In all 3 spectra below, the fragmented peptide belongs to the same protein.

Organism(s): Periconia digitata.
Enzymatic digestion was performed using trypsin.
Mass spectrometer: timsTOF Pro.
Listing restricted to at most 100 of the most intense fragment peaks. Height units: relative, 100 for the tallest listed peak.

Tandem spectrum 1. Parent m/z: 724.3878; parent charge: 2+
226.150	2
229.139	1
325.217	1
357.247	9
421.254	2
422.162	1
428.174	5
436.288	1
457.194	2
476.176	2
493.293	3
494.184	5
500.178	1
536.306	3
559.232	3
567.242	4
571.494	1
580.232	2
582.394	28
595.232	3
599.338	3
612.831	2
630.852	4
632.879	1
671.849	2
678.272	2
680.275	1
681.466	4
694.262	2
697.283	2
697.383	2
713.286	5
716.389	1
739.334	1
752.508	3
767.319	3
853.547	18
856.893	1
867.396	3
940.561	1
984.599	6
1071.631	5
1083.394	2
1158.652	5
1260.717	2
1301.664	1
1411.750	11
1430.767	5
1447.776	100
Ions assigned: y3 +PLK = 357.247; y5 +PK = 582.394; y6 +V = 681.466; y7 +A = 752.508; y8 +T = 853.547; y9 +M = 984.599; y10 +S = 1071.631; y10^2+ = 536.306; y11 +S = 1158.652; b6 = 595.232; b8 +TA = 767.319; b13 = 1301.664; b7-H2O = 678.272; a6 = 567.242; precursor = 1447.776; internal-PKPL = 436.288
Likeliest peptide: TSTSSMTAVPKPLK, very high, 99%

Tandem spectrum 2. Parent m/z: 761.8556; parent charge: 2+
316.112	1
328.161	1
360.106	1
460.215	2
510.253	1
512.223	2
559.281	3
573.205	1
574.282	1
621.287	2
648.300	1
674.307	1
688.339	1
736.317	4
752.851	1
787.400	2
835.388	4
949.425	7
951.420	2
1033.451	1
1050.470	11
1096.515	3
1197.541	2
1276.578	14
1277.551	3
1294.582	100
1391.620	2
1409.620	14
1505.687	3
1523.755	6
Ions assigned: y5 = 621.287; y6 +D = 736.317; y7 +V = 835.388; y8 +N = 949.425; y9 +T = 1050.470; y10 +F = 1197.541; y11 +P = 1294.582; y12 +D = 1409.620; b5 = 574.282; b6 +N = 688.339; b7 +V = 787.400; b11 = 1277.551; y9-NH3 = 1033.451; y11-H2O = 1276.578; y12-H2O = 1391.620; precursor-H2O^2+ = 752.851; internal-PFTN = 460.215; internal-PFTNV = 559.281; internal-PFTNVD = 674.307
Likeliest peptide: IDPFTNVDEDMVK, very high, 99%

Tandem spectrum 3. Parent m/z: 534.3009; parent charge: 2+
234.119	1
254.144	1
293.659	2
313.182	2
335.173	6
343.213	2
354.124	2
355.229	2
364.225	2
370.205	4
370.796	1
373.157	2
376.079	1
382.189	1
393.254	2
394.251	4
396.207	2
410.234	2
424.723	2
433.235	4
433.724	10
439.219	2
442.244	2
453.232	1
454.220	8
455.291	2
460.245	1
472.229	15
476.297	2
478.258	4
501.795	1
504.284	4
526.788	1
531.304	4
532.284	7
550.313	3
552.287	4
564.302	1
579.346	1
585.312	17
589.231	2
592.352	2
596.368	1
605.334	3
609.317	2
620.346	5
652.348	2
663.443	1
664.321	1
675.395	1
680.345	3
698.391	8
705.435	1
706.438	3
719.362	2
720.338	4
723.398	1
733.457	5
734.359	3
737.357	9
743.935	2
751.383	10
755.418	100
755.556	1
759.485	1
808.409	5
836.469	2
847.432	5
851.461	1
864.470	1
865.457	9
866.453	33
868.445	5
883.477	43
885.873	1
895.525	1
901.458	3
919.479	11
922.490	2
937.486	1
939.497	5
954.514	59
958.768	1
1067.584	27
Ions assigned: y3 +MGK = 335.173; y4 +H = 472.229; y5 +L = 585.312; y6 +L = 698.391; y7 +G = 755.418; y8 +Q = 883.477; y8^2+ = 442.244; y9 +A = 954.514; b3 +IAQ = 313.182; b4 +G = 370.205; b6 +LL = 596.368; b8 +HM = 864.470; y4-H2O = 454.220; y8-NH3 = 866.453; y8-NH3^2+ = 433.724; y9-NH3 = 937.486; b6-NH3 = 579.346; b8-NH3 = 847.432; a8 = 836.469; internal-LHM = 382.189
Likeliest peptide: IAQGLLHMGK, very high, 99%

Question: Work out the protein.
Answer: 26S proteasome regulatory subunit RPN1 (PDIGIT_LOCUS15498, A0A9W4USK7).

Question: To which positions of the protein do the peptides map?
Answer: TSTSSMTAVPKPLK (89-102), IDPFTNVDEDMVK (434-446), IAQGLLHMGK (756-765).

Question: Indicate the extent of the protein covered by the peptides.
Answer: Coverage 4% (37/904 residues).